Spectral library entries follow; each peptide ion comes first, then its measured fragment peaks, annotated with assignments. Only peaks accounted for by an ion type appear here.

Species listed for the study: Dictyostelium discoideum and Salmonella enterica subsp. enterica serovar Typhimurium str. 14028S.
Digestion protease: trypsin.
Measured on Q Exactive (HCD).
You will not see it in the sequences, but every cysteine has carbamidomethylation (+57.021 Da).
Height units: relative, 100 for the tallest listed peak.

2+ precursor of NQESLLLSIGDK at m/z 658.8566
```text
101.071|17 <Q immonium>
102.055|18 <E immonium>
129.102|37 <y1-H2O>
147.112|28 <y1>
173.128|17 <internal SL-CO>
201.124|24 <internal SL>
226.081|71 <b2-NH3>
243.108|99 <b2>
262.138|16 <y2>
319.160|66 <y3>
355.124|18 <b3-NH3>
372.150|32 <b3>
432.246|30 <y4>
519.277|77 <y5>
592.828|25 <y11-H2O++>
632.360|96 <y6>
745.444|76 <y7>
858.530|27 <y8>
945.560|100 <y9>
1074.600|81 <y10>
```
Confidence: confident, 99%

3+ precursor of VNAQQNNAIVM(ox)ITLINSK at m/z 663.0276
```text
129.102|18 <y1-H2O>
147.113|47 <y1>
166.086|41 <y3-NH3++>
214.118|62 <b2>
215.138|37 <internal IT>
229.093|11 <internal NN>
234.144|18 <y2>
247.111|45 <internal VM(ox)>
285.154|15 <b3>
299.169|13 <internal NAI>
331.161|17 <y3-NH3>
348.188|67 <y3>
461.270|42 <y4>
541.269|14 <b5>
574.352|20 <y5>
675.400|100 <y6>
769.363|18 <b7>
788.486|81 <y7>
823.362|50 <b8-NH3>
840.387|62 <b8>
871.516|20 <y8-CH4SO>
935.513|58 <y8>
936.439|35 <b9-NH3>
970.584|18 <y9-CH4SO>
1034.594|36 <y9>
```
Confidence: confident, 99%